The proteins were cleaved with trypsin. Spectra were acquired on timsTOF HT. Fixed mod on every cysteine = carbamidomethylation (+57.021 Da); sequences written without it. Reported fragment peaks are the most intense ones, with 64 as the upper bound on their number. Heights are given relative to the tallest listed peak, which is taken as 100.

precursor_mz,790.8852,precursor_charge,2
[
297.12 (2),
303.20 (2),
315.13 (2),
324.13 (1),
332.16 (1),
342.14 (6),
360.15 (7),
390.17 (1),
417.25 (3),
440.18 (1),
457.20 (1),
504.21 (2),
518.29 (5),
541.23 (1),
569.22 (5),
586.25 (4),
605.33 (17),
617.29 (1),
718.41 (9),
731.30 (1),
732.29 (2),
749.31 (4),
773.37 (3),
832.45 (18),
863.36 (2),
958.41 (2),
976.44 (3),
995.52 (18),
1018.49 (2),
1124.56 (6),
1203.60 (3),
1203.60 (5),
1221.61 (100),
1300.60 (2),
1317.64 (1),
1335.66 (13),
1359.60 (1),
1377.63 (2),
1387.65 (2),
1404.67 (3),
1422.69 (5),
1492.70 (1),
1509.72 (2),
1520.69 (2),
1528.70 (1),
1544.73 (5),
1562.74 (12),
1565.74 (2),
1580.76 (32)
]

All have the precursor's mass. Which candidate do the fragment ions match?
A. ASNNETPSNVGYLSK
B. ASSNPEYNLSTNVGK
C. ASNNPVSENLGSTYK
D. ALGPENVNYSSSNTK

B

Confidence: 0.99
Ions assigned:
303.20 y3
332.16 a4
342.14 b4-H2O
360.15 b4
390.17 internal PEY
417.25 y4
440.18 b5-NH3
457.20 b5
504.21 internal NPEY
518.29 y5
569.22 b6-NH3
586.25 b6
605.33 y6
617.29 internal PEYNL
718.41 y7
731.30 b7-H2O
732.29 b7-NH3
749.31 b7
832.45 y8
863.36 b8
976.44 b9
995.52 y9
1124.56 y10
1203.60 y11-H2O
1221.61 y11
1317.64 y12-H2O
1335.66 y12
1377.63 b13
1404.67 y13-H2O
1422.69 y13
1492.70 y14-NH3
1509.72 y14
1580.76 precursor